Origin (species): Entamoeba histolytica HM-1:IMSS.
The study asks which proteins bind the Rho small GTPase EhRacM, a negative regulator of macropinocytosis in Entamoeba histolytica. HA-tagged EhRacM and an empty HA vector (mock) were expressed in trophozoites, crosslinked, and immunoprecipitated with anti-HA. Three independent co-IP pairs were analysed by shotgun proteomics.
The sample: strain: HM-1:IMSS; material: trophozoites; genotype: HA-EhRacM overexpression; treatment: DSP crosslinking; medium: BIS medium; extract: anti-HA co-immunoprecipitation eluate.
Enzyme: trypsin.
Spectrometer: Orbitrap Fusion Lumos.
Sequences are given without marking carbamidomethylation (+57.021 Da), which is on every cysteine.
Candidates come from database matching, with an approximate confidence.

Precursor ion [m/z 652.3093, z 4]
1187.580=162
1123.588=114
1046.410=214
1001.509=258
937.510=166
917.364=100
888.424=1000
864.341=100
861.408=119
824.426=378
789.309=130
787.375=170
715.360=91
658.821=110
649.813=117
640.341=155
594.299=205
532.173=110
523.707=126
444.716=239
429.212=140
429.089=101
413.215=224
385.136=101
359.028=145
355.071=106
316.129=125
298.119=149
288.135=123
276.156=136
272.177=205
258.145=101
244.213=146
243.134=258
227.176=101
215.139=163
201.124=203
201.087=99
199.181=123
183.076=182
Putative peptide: EASDM(+15.99)KEQELLEWITM(+15.99)NLHEK (confidence 0.99)
Modifications: oxidation on M5 and oxidation on M16; Theoretical neutral mass: 2605.2040 Da; Mass error: +1.6 ppm; Share of listed intensity explained: 84%; Bond coverage: 10 of 20; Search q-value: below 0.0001; Taxon: Entamoeba histolytica; Precursor neutral mass: 2605.208 Da
Marked peaks: 276.156 (y2), 413.215 (y3), 640.341 (y5), 787.375 (y6), 888.424 (y7), 444.716 (y7(2+)), 1001.509 (y8), 1187.580 (y9), 594.299 (y9(2+)), 658.821 (y10(2+)), 715.360 (y11(2+)), 201.087 (b2), 258.145 (y2-H2O), 824.426 (y7-CH4SO), 937.510 (y8-CH4SO), 1123.588 (y9-CH4SO), 649.813 (y10-H2O(2+)), 183.076 (b2-H2O), 385.136 (b4-H2O), 532.173 (b5-H2O), 789.309 (b7-H2O), 917.364 (b8-H2O), 1046.410 (b9-H2O), 523.707 (b9-H2O(2+)), 199.181 (internal LL-CO), 215.139 (internal IT), 227.176 (internal LL), 243.134 (internal EL), 288.135 (internal EW-CO), 298.119 (internal EW-H2O), 316.129 (internal EW), 429.212 (internal LEW)